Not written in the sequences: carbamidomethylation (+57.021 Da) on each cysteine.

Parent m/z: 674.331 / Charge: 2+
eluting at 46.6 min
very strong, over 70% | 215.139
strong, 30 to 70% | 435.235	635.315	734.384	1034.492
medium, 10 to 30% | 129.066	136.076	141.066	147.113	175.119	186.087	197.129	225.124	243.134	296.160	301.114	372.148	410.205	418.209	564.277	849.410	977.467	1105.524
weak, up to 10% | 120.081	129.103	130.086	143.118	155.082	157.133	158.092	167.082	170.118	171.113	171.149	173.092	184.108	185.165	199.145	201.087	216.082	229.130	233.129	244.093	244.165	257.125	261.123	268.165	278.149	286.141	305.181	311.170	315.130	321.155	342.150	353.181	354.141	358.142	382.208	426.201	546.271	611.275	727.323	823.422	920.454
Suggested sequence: ELAGGADVAEPYR, 99%
PTMs: none | Chemical formula: C58H90N16O21 | Calculated monoisotopic mass: 1346.6466 Da | Bonds covered: 10 of 12 | Protein match: Phosphoenolpyruvate carboxylase (ppc, B4F183)
Peak annotations:
internal AG	129.07
immonium Y	136.08
internal VA-CO	143.12
y1-NH3+	158.09
internal VA	171.11
internal AE-CO	173.09
y1+	175.12
internal AGG	186.09
internal AE	201.09
a2+	215.14
b2-H2O+	225.12
internal PY-CO	233.13
b2+	243.13
internal GAD	244.09
internal AGGA	257.13
internal PY	261.12
internal ADV	286.14
b3-H2O+	296.16
internal GGAD	301.11
y2-NH3+	321.16
b4-H2O+	353.18
b5-H2O+	410.21
y3-NH3+	418.21
y3+	435.24
y4-H2O+	546.27
y4+	564.28
y5+	635.32
y6+	734.38
y7+	849.41
y8+	920.45
y9+	977.47
y10+	1034.49
y11+	1105.52

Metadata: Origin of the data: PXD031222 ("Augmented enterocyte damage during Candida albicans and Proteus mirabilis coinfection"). The study's record names Candida albicans and Proteus mirabilis HI4320. Experimental condition: strain: HI4320; medium: KBM cell culture medium; treatment: none (unconditioned medium); time: 5 h. Proteolytic enzyme: trypsin. Acquired on Q Exactive HF.